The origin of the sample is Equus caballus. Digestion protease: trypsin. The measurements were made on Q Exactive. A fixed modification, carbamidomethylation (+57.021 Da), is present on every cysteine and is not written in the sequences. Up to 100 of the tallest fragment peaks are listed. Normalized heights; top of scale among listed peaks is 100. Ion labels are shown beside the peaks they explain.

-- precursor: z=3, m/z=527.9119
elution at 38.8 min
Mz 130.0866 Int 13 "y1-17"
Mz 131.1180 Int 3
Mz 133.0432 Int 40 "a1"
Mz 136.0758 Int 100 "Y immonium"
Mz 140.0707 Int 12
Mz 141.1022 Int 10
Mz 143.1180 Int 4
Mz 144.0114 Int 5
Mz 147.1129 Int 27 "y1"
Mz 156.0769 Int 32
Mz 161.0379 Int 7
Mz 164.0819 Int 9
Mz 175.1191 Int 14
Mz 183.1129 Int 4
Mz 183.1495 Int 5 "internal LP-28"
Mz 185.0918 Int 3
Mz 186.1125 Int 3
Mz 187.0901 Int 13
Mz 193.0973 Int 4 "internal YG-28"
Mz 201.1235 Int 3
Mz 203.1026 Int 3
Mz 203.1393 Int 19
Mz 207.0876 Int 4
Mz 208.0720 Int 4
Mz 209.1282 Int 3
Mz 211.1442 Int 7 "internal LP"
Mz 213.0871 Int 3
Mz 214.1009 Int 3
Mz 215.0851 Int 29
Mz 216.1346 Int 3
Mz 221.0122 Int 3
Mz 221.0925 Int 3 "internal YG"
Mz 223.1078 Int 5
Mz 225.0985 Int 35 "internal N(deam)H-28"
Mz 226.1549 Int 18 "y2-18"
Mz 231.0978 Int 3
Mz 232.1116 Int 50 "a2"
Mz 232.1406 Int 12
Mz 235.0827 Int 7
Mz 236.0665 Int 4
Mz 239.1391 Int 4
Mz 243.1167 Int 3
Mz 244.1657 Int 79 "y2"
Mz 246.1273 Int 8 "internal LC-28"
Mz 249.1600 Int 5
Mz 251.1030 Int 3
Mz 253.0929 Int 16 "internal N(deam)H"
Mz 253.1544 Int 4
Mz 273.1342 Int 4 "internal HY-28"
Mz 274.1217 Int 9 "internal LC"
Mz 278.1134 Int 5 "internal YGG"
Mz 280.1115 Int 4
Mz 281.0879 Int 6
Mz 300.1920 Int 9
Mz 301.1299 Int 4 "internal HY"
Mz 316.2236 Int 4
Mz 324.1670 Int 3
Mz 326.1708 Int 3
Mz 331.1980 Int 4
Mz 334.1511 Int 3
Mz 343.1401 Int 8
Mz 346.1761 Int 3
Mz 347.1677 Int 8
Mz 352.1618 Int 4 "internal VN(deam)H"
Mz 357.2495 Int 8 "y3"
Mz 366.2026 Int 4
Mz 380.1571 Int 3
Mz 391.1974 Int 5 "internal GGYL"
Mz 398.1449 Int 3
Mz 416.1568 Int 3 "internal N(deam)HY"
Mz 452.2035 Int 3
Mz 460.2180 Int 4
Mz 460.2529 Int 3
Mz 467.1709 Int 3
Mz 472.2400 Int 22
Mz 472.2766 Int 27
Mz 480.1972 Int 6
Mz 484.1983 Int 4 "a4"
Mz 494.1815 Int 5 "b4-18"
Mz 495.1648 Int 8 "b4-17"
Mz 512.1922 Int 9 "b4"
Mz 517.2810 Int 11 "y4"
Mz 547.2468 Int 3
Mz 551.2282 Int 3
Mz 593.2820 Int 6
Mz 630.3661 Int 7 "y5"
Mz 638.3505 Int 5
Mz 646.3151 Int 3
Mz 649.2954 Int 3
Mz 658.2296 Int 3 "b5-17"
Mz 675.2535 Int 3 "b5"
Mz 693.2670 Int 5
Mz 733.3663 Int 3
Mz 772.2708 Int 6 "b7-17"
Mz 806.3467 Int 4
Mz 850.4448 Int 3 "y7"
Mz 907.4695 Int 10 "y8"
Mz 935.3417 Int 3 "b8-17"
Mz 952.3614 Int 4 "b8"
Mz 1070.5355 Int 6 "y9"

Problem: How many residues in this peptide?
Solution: Residue count: 13.

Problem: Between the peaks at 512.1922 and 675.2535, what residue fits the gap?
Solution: Gap: 163.0613 | Match: tyrosine (Y) | Residue mass: 163.0633

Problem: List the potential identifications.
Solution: {"CVN(deam)HYGGYLCLPK": "fairly confident"}

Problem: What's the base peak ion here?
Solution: Peak at m/z 136.0758, assigned Y immonium: the immonium ion of tyrosine.

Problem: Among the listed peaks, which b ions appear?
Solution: b4, b5 and b8.